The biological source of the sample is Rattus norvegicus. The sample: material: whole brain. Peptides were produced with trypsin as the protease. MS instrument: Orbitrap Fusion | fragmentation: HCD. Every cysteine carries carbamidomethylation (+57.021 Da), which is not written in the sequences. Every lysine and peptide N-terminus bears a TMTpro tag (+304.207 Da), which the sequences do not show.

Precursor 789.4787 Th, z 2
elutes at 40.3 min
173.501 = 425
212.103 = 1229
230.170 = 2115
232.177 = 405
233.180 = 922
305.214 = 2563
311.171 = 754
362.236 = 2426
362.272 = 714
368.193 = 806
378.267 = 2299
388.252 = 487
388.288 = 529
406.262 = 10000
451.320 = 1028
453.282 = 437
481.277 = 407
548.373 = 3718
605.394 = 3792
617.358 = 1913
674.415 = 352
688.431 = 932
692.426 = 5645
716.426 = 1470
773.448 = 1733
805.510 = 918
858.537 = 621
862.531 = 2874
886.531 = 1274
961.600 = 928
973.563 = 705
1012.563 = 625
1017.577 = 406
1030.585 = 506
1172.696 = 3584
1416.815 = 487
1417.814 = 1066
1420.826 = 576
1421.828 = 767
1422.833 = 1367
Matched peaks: 451.320 -> y1 +K; 548.373 -> y2 +P; 605.394 -> y3 +G; 692.426 -> y4 +S; 805.510 -> y5 +I; 862.531 -> y6 +G; 961.600 -> y7 +V; 1172.696 -> y9 +PN; 406.262 -> b1 +T; 617.358 -> b3 +PN; 716.426 -> b4 +V; 773.448 -> b5 +G; 886.531 -> b6 +I; 973.563 -> b7 +S; 1030.585 -> b8 +G; 674.415 -> y4-H2O; 378.267 -> a1; 688.431 -> a4; 858.537 -> a6; 212.103 -> int(PN); 311.171 -> int(PNV); 368.193 -> int(PNVG); 481.277 -> int(PNVGI); 305.214 -> whole tag
ID: TPNVGISGPK
Match confidence: 99%
Molecular formula: C58[13C]14H122N14[15N]4O20
Precursor mass error: -0.3 ppm
Share of listed intensity explained: 78%
Cleavages seen: 8 of 9